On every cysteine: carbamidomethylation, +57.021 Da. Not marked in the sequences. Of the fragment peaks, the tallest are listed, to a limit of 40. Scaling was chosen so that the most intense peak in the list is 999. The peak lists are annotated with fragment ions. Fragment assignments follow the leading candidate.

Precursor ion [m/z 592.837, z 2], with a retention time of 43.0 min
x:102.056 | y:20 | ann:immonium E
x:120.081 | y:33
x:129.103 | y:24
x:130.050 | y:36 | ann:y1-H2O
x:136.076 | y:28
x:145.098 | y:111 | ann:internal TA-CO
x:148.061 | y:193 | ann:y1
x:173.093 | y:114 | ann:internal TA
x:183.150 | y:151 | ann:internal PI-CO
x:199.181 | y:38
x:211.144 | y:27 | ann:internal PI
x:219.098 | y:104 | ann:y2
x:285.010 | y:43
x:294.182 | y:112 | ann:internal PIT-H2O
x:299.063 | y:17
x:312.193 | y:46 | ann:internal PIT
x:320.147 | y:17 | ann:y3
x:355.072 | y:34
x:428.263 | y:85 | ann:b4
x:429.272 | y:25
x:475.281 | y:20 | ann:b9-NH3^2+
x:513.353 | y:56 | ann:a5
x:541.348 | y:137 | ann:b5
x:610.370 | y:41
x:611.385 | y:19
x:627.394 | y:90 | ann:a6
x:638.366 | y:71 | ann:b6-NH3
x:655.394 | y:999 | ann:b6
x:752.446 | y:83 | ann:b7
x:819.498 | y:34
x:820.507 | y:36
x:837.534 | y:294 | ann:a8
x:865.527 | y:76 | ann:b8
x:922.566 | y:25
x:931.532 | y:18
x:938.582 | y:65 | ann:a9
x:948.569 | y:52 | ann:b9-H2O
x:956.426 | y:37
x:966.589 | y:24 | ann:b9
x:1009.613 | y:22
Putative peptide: RLASINPITAE (secure)
PTMs: none
Formula: C51H89N15O17
Calculated mass: 1183.6561 Da
Cleavages seen: 7 of 10
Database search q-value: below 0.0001
From protein: Large ribosomal subunit protein bL27 (rpmA, A0A0B7GYD3)
Residues: 76-86
Precursor neutral mass: 1183.659 Da
Residues the ladder does not order: R1-S4

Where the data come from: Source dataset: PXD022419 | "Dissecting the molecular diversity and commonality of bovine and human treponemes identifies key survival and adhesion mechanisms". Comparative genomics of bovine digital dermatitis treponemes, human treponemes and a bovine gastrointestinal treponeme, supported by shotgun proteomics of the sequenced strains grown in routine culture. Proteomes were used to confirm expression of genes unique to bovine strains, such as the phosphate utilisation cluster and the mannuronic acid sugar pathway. Recorded for this sample: material: cell pellet. Protein cleavage by trypsin. MS/MS acquired on Q Exactive.